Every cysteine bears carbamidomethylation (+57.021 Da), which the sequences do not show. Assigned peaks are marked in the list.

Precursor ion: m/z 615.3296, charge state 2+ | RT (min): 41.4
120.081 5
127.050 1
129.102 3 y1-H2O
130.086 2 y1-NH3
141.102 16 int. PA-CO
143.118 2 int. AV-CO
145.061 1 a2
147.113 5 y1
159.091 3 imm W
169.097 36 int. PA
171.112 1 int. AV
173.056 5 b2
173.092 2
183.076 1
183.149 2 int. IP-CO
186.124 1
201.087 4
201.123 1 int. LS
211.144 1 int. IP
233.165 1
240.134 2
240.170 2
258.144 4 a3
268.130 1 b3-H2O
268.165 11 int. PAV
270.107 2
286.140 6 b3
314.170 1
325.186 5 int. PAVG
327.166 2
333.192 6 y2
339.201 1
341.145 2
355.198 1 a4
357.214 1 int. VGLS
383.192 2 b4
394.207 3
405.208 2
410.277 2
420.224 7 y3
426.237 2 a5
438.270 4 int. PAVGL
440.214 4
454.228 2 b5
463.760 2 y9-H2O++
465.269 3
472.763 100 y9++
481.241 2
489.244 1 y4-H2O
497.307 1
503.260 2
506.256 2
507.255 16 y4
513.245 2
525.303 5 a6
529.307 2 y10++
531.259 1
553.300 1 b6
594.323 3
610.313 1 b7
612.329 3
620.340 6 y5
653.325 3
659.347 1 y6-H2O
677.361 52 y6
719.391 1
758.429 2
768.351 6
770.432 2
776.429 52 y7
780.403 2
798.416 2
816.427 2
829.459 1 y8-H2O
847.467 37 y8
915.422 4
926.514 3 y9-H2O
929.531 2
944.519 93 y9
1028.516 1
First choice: GDIPAVGLSSWK, 0.99
Modified residues: none
Chemical formula: C56H88N14O17
Calculated mass: 1228.6452 Da
Error: -0.4 ppm
Bonds covered: 10 of 11
Order taken from the database: G1-D2

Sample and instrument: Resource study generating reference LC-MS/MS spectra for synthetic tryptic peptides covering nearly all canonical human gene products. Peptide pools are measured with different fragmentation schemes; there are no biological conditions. Sample conditions: run type: standard. Precursor fragmentation: HCD. The peptides are synthetic standards.